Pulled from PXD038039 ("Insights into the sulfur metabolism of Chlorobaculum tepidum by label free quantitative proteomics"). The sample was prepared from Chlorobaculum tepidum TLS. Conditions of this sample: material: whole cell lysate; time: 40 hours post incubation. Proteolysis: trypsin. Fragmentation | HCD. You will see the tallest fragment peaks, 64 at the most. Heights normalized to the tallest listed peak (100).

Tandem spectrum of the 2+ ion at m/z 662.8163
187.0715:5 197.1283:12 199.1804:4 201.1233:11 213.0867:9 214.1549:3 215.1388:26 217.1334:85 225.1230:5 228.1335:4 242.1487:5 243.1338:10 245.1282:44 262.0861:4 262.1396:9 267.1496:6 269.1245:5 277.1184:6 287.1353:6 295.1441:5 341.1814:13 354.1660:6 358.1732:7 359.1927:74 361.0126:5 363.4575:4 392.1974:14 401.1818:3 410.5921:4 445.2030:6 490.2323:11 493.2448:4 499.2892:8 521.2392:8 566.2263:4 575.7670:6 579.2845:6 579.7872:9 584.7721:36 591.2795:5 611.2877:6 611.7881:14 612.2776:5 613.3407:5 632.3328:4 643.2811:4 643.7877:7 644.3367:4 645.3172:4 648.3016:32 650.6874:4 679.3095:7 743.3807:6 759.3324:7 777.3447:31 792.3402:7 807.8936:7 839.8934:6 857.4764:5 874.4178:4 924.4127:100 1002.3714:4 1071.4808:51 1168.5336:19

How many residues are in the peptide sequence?
Its length is 12 residues.

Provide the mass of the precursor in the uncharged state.
The calculation (m/z − 1.00728) × 2 returns 1323.618 Da.

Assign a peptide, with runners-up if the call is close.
{"GVPFFEGTMPDK": "confident"}

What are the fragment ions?
int EG 187.0715, int VP 197.1283, int PD 213.0867, int PF-CO 217.1334, int PF 245.1282, y2 262.1396, int FF-CO 267.1496, int FE 277.1184, int FF 295.1441, y3-H2O 341.1814, y3 359.1927, int PFF 392.1974, y4 490.2323, int PFFE 521.2392, y10-H2O²⁺ 575.7670, y10²⁺ 584.7721, y5 591.2795, y6 648.3016, int PFFEGT 679.3095, y7-H2O 759.3324, y7 777.3447, y8 924.4127, y9 1071.4808, y10 1168.5336

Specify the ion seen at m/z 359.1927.
It is y3 at m/z 359.1927: the last 3 residues (PDK), charge 1+.

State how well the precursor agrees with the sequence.
The mass error is +0.8 ppm, as the calculated m/z is 662.8157.

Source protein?
Transketolase, N-terminal subunit (CT0963, Q8KDT1), residues 264 to 275.